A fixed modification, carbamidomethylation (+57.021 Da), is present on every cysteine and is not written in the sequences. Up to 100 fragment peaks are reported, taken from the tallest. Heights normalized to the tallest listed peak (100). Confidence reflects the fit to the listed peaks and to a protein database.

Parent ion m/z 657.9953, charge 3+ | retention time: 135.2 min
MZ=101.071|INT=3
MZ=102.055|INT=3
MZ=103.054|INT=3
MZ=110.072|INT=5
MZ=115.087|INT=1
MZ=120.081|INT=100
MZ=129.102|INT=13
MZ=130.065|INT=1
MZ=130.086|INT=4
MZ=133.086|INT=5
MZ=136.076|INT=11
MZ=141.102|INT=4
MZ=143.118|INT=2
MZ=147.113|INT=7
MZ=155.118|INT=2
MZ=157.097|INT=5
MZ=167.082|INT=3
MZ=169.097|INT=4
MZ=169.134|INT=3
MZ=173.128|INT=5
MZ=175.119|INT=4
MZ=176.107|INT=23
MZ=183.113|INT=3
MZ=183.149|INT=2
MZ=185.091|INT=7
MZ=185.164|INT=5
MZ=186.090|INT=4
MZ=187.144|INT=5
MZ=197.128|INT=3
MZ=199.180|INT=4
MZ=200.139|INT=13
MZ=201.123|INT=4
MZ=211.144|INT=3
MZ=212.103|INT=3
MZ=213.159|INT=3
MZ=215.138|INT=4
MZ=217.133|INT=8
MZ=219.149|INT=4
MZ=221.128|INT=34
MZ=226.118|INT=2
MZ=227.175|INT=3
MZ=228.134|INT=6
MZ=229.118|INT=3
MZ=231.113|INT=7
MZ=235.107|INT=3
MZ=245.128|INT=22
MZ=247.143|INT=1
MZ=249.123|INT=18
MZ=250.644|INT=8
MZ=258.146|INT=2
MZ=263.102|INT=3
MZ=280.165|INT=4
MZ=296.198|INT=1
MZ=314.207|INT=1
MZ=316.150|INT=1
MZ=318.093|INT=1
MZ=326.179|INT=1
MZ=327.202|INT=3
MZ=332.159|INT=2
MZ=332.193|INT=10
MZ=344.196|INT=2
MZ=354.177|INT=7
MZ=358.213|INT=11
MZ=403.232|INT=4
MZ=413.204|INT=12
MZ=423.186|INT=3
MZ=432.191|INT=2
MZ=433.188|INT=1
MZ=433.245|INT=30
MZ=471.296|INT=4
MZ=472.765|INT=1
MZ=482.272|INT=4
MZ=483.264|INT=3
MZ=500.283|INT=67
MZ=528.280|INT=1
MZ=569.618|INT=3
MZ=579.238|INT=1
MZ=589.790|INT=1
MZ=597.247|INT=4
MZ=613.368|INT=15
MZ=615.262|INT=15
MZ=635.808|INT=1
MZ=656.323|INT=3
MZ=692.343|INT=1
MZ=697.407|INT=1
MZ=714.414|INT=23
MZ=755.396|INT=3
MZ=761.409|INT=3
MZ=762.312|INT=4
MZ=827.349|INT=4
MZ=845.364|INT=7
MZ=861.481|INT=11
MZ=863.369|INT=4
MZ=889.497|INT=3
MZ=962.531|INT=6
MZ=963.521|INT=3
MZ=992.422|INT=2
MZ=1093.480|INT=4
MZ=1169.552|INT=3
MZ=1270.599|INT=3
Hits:
1. FTPSLDSDFTFTLPAGQK - 0.99
Mods: none
Formula: C91H134N20O29
Calculated monoisotopic mass: 1970.9626 Da
Matched intensity: 64%
Bonds covered: 10 of 17
Precursor neutral mass: 1970.964 Da
Order taken from the database: F1-T2, P3-D8, G16-Q17
Annotated peaks: Imm-F (120.081); y5 (500.283); a2 (221.128); y7 (714.414); b2 (249.123); internal PSLDSD (615.262); y6 (613.368); y1-18 (129.102); internal PSLD (413.204); y8 (861.481); y3 (332.193); y5^2 (250.644); y1 (147.113); b2-18 (231.113); internal PAGQ (354.177); b8-18 (845.364); internal PS (185.091); y9 (962.531); internal SL-28 (173.128); internal TL-28 (187.144); internal PS-28 (157.097); y4 (403.232); b8 (863.369); b10-18 (1093.480); internal TL (215.138); internal PA (169.097); internal SL (201.123); y1-17 (130.086); internal PA-28 (141.102); internal LD (229.118); internal PS-18 (167.082); Imm-Q (101.071); internal TL-18 (197.128); internal SL-18 (183.113); internal DF (263.102); internal DF-28 (235.107); internal LP (211.144); y2-17 (258.146); internal LP-28 (183.149); internal PAG (226.118); b5-18 (528.280); y9-18^2 (472.765); internal DSD (318.093); internal SLD (316.150)

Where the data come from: The sample was obtained from Homo sapiens. Recorded for this sample: strain: primary erythroid progenitor (CFU-E) cells; material: whole cell lysate; clinical group: healthy donor; treatment: unstimulated, growth factor deprived; method: label-free LC-MS/MS, Q Exactive. These are HCD spectra.